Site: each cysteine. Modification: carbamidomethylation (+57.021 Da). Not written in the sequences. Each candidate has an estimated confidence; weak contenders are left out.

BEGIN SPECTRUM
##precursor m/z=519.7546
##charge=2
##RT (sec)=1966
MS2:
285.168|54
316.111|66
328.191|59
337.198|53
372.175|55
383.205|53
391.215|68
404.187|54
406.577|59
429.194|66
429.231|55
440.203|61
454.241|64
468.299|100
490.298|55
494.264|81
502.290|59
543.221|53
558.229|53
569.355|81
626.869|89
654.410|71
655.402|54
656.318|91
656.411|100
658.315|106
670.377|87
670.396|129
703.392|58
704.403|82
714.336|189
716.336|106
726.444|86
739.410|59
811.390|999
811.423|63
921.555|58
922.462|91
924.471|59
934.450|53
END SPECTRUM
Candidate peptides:
1. NLPGVELCH, probability 99%
Molecular formula: C44H71N13O14S
Calculated mass: 1037.4964 Da
Backbone bonds with an ion: 6 of 8
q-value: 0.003
Observed mass: 1037.495 Da
Residues the ladder does not order: G4-V5, C8-H9
Labelled peaks: 316.111 y2 | 429.194 y3 | 558.229 y4 | 656.318 PGVELC internal | 714.336 y6 | 811.390 y7 | 924.471 y8

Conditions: The sample analysed here came from Arabidopsis thaliana. Experimental condition: material: seedlings; time: 10 days; extract: anti-GFP immunoprecipitation. Peptides were generated by digestion with trypsin. The instrument was timsTOF Pro, and the fragmentation method was CID.